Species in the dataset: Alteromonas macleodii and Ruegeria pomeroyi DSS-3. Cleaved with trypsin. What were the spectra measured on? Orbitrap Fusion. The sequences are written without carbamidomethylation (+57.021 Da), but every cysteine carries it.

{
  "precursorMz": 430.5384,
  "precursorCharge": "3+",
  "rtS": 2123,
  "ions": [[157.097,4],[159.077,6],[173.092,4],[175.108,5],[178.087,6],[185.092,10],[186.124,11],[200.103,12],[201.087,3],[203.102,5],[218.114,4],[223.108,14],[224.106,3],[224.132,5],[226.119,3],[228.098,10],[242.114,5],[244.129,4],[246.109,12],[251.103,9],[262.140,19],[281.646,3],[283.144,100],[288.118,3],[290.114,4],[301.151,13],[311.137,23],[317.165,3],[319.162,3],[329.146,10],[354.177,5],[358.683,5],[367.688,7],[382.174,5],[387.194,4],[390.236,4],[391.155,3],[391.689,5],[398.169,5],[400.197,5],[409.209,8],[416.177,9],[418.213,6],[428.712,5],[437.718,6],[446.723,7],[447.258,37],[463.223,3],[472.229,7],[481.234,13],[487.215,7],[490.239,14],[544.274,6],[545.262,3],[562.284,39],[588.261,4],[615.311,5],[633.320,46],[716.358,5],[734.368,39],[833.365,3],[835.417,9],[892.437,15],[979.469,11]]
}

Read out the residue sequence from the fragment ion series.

The precursor has m/z 430.5384 and charge 3+, which gives a neutral mass of 1288.593 Da.

y ladder (C-terminus first), start = water + proton (19.018):
y2 262.140: +243.122 = a gap that fits D + K, or R + S (order open)
y3 390.236: +128.096 = K
y4 447.258: +57.022 = G
y5 562.284: +115.026 = D
y6 633.320: +71.036 = A
y7 734.368: +101.048 = T
y8 835.417: +101.049 = T
y9 892.437: +57.020 = G
y10 979.469: +87.032 = S
The gap from the last y ion to the whole peptide (MH+) is 310.13, which corresponds to a gap that fits F + Y (order open)

b-ion ladder, read starting at the N-terminus, from a single proton (1.007):
b2 311.137: +310.130 = a gap that fits F + Y (order open)
b3 398.169: +87.032 = S

So far the sequence reads [gap 310.130]SGTTADGK[gap 243.122], with masses in place of the unread parts.

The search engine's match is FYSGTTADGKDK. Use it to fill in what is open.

310.130 Da is FY, whose residues add up to 310.132.
243.122 Da is DK, whose residues add up to 243.122.
Whole peptide: calculated 1288.594 Da, measured 1288.593.

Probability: 0.99
Matched peaks:
159.077 → GT internal
173.092 → TA internal
175.108 → TT-CO internal
185.092 → TT-H2O internal
186.124 → GK internal
203.102 → TT internal
223.108 → YS-CO internal
224.132 → y4²⁺
228.098 → SGT-H2O internal
244.129 → y2-H2O
246.109 → SGT internal
251.103 → YS internal
262.140 → y2
281.646 → y5²⁺
283.144 → a2
288.118 → TAD internal
301.151 → DGK internal
311.137 → b2
317.165 → y6²⁺
358.683 → y7-H2O²⁺
367.688 → y7²⁺
390.236 → y3
398.169 → b3
409.209 → y8-H2O²⁺
416.177 → DGKD internal
418.213 → y8²⁺
437.718 → y9-H2O²⁺
446.723 → y9²⁺
447.258 → y4
481.234 → y10-H2O²⁺
490.239 → y10²⁺
544.274 → y5-H2O
545.262 → y5-NH3
562.284 → y5
615.311 → y6-H2O
633.320 → y6
716.358 → y7-H2O
734.368 → y7
835.417 → y8
892.437 → y9
979.469 → y10